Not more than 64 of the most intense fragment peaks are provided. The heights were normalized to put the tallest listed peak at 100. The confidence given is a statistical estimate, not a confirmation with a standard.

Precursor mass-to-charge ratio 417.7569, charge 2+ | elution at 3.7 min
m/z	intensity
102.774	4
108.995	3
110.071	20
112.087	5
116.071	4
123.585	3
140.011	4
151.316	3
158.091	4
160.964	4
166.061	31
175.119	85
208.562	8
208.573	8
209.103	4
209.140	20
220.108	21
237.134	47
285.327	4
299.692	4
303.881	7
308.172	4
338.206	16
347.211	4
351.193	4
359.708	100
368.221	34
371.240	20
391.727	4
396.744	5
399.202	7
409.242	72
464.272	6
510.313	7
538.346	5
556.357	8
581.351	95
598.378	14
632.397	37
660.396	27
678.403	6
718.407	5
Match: VHARPVR
Chance of being right: 98%
Precursor error: +1.0 ppm
Explained intensity: 79%
Bonds covered: 5 of 6
Species: Homo sapiens
Neutral mass: 833.499 Da
Marked peaks: imm. H 110.071, imm. R-NH3 112.087, y(1)-NH3 158.091, y(1) 175.119, int(HA) 209.103, a(2) 209.140, b(2) 237.134, y(5)^2 299.692, b(3) 308.172, y(6)-NH3^2 359.708, y(6)^2 368.221, y(3) 371.240, precursor-NH3^2 409.242, b(4) 464.272, y(4)-NH3 510.313, y(5)-NH3 581.351, y(5) 598.378, a(6) 632.397, b(6) 660.396, y(6)-NH3 718.407

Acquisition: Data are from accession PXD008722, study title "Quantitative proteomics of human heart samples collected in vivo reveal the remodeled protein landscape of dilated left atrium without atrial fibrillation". Sampled organism(s): Homo sapiens. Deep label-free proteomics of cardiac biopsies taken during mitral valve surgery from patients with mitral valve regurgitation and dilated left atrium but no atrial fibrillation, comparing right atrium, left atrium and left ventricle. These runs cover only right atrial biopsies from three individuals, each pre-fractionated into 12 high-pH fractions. Recorded for this sample: material: right atrium biopsy; clinical group: mitral valve regurgitation; fraction: 5. Proteins were cut into peptides with trypsin. How were the spectra acquired? On Q Exactive, using HCD.